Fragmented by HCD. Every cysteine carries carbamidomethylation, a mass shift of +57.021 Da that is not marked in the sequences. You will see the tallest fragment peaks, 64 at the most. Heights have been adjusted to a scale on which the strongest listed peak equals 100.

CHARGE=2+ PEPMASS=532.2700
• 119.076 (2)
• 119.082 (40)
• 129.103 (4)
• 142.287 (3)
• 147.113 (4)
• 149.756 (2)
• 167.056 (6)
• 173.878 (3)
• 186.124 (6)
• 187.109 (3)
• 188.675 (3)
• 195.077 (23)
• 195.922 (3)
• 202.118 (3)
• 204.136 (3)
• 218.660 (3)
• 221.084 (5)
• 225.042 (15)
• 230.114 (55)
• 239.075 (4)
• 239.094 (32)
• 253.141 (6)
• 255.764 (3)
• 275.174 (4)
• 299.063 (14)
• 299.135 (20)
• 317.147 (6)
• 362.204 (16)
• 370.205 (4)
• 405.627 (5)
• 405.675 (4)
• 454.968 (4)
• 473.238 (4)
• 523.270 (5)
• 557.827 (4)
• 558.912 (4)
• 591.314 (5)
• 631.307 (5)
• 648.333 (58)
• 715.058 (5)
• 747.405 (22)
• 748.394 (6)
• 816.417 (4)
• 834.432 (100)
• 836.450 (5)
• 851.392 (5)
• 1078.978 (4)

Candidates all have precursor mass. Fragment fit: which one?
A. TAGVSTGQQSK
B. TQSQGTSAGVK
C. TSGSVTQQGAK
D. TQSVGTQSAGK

TQSVGTQSAGK, candidate D. Matched b and y ions by option: 5 for A, 5 for B, 2 for C and 11 for D.

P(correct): 90%
Peak annotations: 129.103 (y(1)-H2O), 147.113 (y(1)), 186.124 (y(2)-H2O), 187.109 (y(2)-NH3), 202.118 (a(2)), 204.136 (y(2)), 230.114 (b(2)), 275.174 (y(3)), 299.135 (b(3)-H2O), 317.147 (b(3)), 362.204 (y(4)), 473.238 (b(5)), 523.270 (p-H2O++), 591.314 (y(6)), 631.307 (y(7)-NH3), 648.333 (y(7)), 747.405 (y(8)), 816.417 (y(9)-H2O), 834.432 (y(9))